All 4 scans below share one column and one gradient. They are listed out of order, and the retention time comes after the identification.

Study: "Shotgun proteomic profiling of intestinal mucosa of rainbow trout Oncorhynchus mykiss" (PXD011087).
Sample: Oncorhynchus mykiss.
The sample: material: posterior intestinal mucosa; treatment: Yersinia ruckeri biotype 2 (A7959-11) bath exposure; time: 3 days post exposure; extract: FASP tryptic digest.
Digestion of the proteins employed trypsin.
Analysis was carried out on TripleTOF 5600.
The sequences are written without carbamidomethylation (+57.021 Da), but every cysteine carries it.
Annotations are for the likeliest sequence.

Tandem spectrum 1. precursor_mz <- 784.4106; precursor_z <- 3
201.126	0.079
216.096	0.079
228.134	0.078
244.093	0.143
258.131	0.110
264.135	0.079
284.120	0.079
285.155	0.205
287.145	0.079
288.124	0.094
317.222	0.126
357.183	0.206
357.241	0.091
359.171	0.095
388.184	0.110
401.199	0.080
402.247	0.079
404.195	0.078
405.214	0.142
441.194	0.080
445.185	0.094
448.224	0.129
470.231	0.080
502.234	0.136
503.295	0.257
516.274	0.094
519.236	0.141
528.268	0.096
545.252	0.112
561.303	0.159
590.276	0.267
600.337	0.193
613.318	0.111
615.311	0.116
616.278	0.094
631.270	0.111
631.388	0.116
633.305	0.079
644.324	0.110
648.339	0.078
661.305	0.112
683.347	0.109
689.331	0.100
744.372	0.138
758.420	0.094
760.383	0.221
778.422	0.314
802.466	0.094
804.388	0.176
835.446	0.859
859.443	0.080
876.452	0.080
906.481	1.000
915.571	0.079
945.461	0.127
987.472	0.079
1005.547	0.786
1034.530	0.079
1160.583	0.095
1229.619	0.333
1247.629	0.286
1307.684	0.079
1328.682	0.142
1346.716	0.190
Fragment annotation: 317.222 -> y3 +AVK, 503.295 -> y4 +W, 778.422 -> y6 +FQ, 835.446 -> y7 +G, 906.481 -> y8 +A, 1005.547 -> y9 +V, 285.155 -> b3 +GVQ, 448.224 -> b4 +Y, 561.303 -> b5 +L, 804.388 -> b7 +NE, 1160.583 -> b10 +IKD, 1247.629 -> b11 +S, 1346.716 -> b12 +V, 1229.619 -> b11-H2O, 615.311 -> b11-H2O++, 1328.682 -> b12-H2O, 216.096 -> internal-NE-CO, 228.134 -> internal-VQ, 244.093 -> internal-NE, 404.195 -> internal-AGFQ, 405.214 -> internal-QYL, 519.236 -> internal-GFQW
Candidates, best first:
1) GVQYLNEIKDSVVAGFQWAVK (90%)
Recorded at 74.7 min

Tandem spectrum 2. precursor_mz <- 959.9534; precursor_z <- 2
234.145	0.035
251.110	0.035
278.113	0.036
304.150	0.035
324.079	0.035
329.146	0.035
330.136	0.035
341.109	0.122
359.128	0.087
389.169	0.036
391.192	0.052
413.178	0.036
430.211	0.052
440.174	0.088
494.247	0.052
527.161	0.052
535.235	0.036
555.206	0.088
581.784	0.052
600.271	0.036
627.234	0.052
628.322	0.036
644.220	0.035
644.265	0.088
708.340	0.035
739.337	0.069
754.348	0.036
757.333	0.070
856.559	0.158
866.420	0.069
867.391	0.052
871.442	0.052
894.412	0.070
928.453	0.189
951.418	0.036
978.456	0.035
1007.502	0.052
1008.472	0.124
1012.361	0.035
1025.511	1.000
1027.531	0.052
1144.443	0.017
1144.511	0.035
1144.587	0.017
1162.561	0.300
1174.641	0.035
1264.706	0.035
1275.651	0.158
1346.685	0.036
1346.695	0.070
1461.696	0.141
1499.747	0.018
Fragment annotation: 391.192 -> y3 +SER, 871.442 -> y7, 928.453 -> y8 +G, 1025.511 -> y9 +P, 1162.561 -> y10 +H, 581.784 -> y10++, 1275.651 -> y11 +I, 1346.685 -> y12 +A, 1461.696 -> y13 +D, 644.265 -> b6, 757.333 -> b7 +I, 894.412 -> b8 +H, 1007.502 -> y9-H2O, 1008.472 -> y9-NH3, 341.109 -> b3-H2O, 440.174 -> b4-H2O, 555.206 -> b5-H2O, 627.234 -> b6-NH3, 739.337 -> b7-H2O, 951.418 -> prec-NH3++, 278.113 -> internal-GYG, 329.146 -> internal-NDV
Candidates, best first:
1) ENDVDAIHPGYGFLSER (99%)
Recorded at 56.8 min

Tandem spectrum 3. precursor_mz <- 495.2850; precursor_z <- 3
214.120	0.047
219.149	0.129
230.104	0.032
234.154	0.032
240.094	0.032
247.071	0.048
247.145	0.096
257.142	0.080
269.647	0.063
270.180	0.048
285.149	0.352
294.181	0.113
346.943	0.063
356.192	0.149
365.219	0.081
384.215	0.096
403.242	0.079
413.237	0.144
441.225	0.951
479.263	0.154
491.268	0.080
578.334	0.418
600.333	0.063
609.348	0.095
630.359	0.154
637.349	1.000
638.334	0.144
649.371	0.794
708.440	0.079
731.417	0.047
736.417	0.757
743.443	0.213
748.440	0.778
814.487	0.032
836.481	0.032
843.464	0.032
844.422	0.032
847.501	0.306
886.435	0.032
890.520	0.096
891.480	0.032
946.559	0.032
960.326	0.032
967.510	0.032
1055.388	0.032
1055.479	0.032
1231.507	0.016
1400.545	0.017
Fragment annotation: 294.181 -> y2 +FK, 365.219 -> y3 +A, 479.263 -> y4 +N, 578.334 -> y5 +V, 649.371 -> y6 +A, 748.440 -> y7 +V, 847.501 -> y8 +V, 946.559 -> y9 +V, 441.225 -> b4, 269.647 -> b5++ +P, 637.349 -> b6 +V, 736.417 -> b7 +V, 731.417 -> y7-NH3, 257.142 -> a2, 214.120 -> internal-VN, 270.180 -> internal-VVA, 356.192 -> internal-AVNA
Candidates, best first:
1) HFGVPVVVAVNAFK (99%)
Recorded at 66.3 min

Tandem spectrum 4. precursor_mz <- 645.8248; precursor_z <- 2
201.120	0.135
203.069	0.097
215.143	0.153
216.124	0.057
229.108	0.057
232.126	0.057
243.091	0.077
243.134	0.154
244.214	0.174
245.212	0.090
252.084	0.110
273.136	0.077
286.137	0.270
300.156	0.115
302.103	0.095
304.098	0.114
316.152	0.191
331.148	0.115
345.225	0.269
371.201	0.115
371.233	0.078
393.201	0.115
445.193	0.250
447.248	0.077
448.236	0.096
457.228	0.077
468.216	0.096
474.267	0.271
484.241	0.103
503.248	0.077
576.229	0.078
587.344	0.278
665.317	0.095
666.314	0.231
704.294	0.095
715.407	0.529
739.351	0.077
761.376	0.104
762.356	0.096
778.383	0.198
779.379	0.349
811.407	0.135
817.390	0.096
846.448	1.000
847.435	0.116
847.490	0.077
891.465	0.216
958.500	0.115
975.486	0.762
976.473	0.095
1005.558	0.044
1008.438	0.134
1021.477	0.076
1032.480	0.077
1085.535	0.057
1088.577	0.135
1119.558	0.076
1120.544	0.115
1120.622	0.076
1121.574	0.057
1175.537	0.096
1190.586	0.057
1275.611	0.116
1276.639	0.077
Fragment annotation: 345.225 -> y3 +GLR, 474.267 -> y4 +E, 587.344 -> y5 +I, 715.407 -> y6 +Q, 846.448 -> y7 +M, 975.486 -> y8 +E, 1088.577 -> y9 +L, 203.069 -> b2 +SD, 316.152 -> b3 +L, 445.193 -> b4 +E, 576.229 -> b5 +M, 704.294 -> b6 +Q, 817.390 -> b7 +I, 243.134 -> internal-LE, 300.156 -> internal-IEG
Candidates, best first:
1) SDLEMQIEGLR (99%)
Recorded at 58.1 min